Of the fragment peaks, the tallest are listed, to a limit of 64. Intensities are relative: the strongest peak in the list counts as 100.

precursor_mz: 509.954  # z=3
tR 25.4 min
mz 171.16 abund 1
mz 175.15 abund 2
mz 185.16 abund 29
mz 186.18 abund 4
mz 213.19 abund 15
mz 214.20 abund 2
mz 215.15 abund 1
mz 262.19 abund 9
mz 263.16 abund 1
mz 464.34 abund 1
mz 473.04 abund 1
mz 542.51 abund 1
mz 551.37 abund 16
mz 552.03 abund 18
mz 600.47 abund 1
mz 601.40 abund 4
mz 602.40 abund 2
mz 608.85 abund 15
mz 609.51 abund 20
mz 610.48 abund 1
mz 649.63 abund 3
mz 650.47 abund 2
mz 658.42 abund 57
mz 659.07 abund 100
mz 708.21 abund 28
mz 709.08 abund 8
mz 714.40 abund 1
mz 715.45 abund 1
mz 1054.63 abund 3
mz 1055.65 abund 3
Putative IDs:
  IVVDSSGRIPIESR - 0.99
Modified residues: none
Bonds covered: 7 of 13
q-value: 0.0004
Source protein: Riboflavin biosynthesis protein RibD (Ccel_2006, B8I3L0)
Organism: Ruminiclostridium cellulolyticum
Measured neutral mass: 1526.840 Da
Order taken from the database: S5-R8, I9-E12
Explained peaks: 175.15 is y1 | 262.19 is y2 | 714.40 is y6 | 551.37 is y10 2+ | 608.85 is y11 2+ | 708.21 is y13 2+ | 213.19 is b2 | 649.63 is y12-H2O 2+ | 185.16 is a2 | 658.42 is b7 or y12 2+

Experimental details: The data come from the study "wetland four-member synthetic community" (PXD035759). Experimental condition: organism: Ruminiclostridium cellulolyticum + Desulfovibrio vulgaris + Methanospirillum hungatei + Methanosaeta concilii; strain: H10 + Hildenborough + JF-1 + GP6; material: cells (quad-culture cell pellet); medium: modified VM medium with 10 g/L cellulose. The digest was prepared with trypsin. MS/MS on LTQ Orbitrap Elite, fragmentation by HCD. The fragment scans are low resolution (about ±0.5 m/z).